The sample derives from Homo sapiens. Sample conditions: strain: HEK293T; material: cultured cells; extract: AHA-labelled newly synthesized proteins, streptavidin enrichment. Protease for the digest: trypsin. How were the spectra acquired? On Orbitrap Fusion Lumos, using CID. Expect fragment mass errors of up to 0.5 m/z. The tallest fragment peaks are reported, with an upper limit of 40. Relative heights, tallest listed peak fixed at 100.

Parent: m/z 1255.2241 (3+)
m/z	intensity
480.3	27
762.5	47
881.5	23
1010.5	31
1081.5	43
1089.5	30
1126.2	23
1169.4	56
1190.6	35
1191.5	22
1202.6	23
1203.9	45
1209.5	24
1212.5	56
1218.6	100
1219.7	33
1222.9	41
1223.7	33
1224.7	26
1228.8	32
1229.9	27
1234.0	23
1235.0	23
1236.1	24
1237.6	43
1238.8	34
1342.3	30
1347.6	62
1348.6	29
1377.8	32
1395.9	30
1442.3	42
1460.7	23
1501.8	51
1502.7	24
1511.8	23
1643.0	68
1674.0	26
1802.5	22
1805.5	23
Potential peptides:
1. (+304.21)-LSGAEPDDEEYQEFEEMLEHAESAQDFASR - good, 90%
PTMs: a TMTpro tag on the N-terminus
Chemical formula: C154[13C]7H236N38[15N]2O62S
Calculated monoisotopic mass: 3762.6440 Da
Error: +1.7 ppm
Share of listed intensity explained: 51%
Cleavages seen: 9 of 29
Source protein: Vacuole membrane protein 1 (VMP1, Q96GC9)
Measured neutral mass: 3762.650 Da
Order taken from the database: S2-E5, P6-D7, E9-M17, L18-H20, S23-D26, F27-R30
Interpreted peaks:
480.3,y4
762.5,b5
881.5,y8
1010.5,y9
1081.5,y10
1089.5,b8
1190.6,a9
1209.5,y20++ or b18++
1218.6,y11 or b9
1342.3,b20++
1347.6,y12 or b10
1377.8,b21++
1395.9,y23++
1442.3,b22++
1460.7,y13
1501.8,y25++
1643.0,b26++
1674.0,y29++